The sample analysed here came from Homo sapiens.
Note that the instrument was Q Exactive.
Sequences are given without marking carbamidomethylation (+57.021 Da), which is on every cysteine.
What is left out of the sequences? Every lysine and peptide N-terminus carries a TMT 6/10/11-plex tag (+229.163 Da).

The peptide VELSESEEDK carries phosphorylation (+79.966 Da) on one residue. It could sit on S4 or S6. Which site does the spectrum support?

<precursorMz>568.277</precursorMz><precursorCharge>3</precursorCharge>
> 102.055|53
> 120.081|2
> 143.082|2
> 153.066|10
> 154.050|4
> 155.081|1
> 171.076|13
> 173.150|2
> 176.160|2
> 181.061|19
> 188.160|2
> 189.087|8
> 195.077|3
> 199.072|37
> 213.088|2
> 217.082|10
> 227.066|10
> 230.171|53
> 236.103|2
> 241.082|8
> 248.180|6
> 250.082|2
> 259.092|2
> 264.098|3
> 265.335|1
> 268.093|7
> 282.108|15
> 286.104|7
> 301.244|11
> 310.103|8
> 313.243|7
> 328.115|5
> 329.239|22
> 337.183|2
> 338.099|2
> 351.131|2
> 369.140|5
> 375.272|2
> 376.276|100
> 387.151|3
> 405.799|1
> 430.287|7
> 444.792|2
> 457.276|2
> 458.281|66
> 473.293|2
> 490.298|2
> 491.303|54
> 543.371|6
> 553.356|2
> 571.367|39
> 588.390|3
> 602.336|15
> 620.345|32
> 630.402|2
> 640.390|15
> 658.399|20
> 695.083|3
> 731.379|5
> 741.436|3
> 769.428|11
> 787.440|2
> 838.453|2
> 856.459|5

S6 is the modified position, so the peptide reads VELSES[+79.9663]EEDK. Judged by b4 at 658.399 and b5 at 787.440, the fit is to S6 and not to S4.

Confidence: 0.98
Explained peaks:
102.055,imm E
189.087,internal SE-CO
199.072,internal SE-H2O
217.082,internal SE
230.171,intact tag
241.082,internal EE-H2O
259.092,internal EE
301.244,a1
329.239,b1
376.276,y1
430.287,a2
458.281,b2
473.293,y2-H2O
491.303,y2
543.371,a3
553.356,b3-H2O
571.367,b3
602.336,y3-H2O
620.345,y3
630.402,a4
640.390,b4-H2O
658.399,b4
731.379,y4-H2O
769.428,b5-H2O
787.440,b5
856.459,b6-H3PO4